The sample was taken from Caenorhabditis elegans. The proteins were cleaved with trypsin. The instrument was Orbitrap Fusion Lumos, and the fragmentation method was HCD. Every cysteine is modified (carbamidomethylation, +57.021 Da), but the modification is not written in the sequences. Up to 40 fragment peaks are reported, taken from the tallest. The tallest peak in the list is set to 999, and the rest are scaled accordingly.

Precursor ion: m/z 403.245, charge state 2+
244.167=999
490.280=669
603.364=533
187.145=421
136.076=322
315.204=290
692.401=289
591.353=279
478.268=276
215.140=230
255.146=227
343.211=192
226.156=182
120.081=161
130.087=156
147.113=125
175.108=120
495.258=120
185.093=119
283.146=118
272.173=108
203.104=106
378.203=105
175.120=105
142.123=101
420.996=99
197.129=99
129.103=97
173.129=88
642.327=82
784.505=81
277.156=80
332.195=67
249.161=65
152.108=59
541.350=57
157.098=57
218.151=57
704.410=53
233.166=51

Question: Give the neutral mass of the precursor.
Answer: 804.475 Da, the result of (m/z minus 1.00728) times 2.

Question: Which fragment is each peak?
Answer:
* 147.113 = y1
* 244.167 = y2
* 315.204 = y3
* 478.268 = y4
* 591.353 = y5
* 692.401 = y6
* 215.140 = b2
* 129.103 = y1-H2O
* 130.087 = y1-NH3
* 226.156 = y2-H2O
* 197.129 = b2-H2O
* 187.145 = a2
* 249.161 = int IY-CO
* 277.156 = int IY
* 378.203 = int TIY
* 136.076 = imm(Y)

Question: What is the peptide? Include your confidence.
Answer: LTIYAPK (0.99)

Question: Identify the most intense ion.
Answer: m/z 244.167 corresponds to y2, i.e. the last 2 residues (PK), charge 1+.

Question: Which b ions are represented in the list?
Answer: b2.

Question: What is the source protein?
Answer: Cystathionine beta-synthase cbs-1 (cbs-1, G5EFH8), residues 107 to 113.